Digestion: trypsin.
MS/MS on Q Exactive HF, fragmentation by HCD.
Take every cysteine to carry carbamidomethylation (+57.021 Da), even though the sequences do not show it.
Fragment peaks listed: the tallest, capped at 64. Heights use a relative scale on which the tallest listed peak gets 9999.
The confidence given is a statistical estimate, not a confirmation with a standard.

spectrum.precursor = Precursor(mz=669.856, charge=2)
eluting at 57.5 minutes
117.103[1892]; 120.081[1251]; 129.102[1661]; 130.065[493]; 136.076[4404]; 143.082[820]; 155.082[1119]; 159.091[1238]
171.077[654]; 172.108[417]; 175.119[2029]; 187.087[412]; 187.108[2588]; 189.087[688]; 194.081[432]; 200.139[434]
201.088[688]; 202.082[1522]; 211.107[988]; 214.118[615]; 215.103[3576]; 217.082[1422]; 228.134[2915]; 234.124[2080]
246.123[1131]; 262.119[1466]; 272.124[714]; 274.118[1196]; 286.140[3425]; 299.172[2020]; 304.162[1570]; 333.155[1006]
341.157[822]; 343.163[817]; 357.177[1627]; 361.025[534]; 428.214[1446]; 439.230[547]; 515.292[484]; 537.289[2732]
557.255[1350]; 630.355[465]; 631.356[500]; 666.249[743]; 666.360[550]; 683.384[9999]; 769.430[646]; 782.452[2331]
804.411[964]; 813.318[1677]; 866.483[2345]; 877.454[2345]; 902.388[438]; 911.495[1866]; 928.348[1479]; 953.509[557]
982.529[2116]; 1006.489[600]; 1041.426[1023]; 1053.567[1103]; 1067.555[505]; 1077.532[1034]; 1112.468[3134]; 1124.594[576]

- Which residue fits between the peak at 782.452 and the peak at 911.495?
  Gap of 129.043 observed, consistent with residue mass 129.043 for glutamate (E).

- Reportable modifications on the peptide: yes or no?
  No modifications to list.

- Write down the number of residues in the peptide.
  Residue count: 14.

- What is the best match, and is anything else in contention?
  DVAAAEVPAGPVSR (confident)

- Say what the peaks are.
  175.119 y1; 187.108 a2; 214.118 internal AAA; 215.103 b2; 272.124 internal AAE; 286.140 b3; 343.163 internal AAAE; 357.177 b4; 428.214 b5; 515.292 y5; 557.255 b6; 666.360 y7-NH3; 683.384 y7; 782.452 y8; 911.495 y9; 982.529 y10; 1053.567 y11
Probably co-isolated: VQALDFSCDER, 2+, precursor 670.30. Ions: 228.134 b2; 299.172 b3; 304.162 y2; 666.249 y5; 813.318 y6; 928.348 y7; 1041.426 y8; 1112.468 y9